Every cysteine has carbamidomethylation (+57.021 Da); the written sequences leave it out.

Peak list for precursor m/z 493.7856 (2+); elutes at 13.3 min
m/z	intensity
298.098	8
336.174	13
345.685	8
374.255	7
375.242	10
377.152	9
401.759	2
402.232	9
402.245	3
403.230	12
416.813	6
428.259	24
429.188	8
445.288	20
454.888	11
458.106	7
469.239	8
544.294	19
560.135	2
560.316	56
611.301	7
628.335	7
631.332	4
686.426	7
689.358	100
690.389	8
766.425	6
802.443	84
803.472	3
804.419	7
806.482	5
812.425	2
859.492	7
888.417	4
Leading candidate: AILEDAKAR (confidence 0.99)
Elemental formula: C42H75N13O14
Precursor error: +1.0 ppm
Bonds covered: 5 of 8
Source protein: Ornithine carbamoyltransferase (argF, Q57F56)
Species: Brucella abortus
Measured neutral mass: 985.557 Da
Marked peaks: 336.174 (y6-H2O++) | 374.255 (y3+) | 428.259 (y4-NH3+) | 445.288 (y4+) | 560.316 (y5+) | 689.358 (y6+) | 802.443 (y7+)

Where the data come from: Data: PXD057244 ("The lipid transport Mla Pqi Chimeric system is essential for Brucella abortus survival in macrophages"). The sample was taken from Brucella abortus. Sample conditions: material: cell lysate; extract: Strep-tag affinity pull-down of MpcA (MagStrep XT beads). Proteins were cut into peptides with trypsin. Tandem mass spectra were obtained on timsTOF Pro.